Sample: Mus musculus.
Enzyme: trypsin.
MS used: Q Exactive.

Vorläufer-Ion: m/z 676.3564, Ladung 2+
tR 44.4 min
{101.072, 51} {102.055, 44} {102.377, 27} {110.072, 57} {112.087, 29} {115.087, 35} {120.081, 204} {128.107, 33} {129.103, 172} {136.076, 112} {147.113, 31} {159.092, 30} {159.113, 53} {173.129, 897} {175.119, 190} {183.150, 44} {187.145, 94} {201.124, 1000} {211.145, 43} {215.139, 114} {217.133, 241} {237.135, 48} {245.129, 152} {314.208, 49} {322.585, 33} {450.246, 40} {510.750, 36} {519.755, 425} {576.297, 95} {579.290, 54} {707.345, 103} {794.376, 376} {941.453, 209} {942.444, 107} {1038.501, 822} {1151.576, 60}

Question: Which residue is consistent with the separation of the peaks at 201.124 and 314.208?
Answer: Delta = 113.084; match: leucine or isoleucine (L/I) (residue mass 113.084).

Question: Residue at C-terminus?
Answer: The residue is arginine (R).

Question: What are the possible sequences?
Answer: TVLPFSQEFQR
Estimated confidence: firm, 99%
Next best: -

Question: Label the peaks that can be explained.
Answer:
- 175.119: y1
- 450.246: y3
- 579.290: y4
- 707.345: y5
- 794.376: y6
- 941.453: y7
- 1038.501: y8
- 519.755: y8++
- 1151.576: y9
- 576.297: y9++
- 201.124: b2
- 314.208: b3
- 510.750: y8-H2O++
- 173.129: a2
- 183.150: int. LP-CO
- 211.145: int. LP
- 217.133: int. PF-CO
- 245.129: int. PF
- 101.072: imm(Q)
- 102.055: imm(E)
- 112.087: imm(R-NH3)
- 120.081: imm(F)

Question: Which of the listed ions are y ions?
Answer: y1, y3, y4, y5, y6, y7, y8 and y9.

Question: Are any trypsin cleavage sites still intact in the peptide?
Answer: Zero missed sites.

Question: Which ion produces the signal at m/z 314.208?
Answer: m/z 314.208 = b3; the first 3 residues (TVL), charge 1+.

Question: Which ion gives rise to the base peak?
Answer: That's b2 at m/z 201.124, in other words the first 2 residues (TV), charge 1+.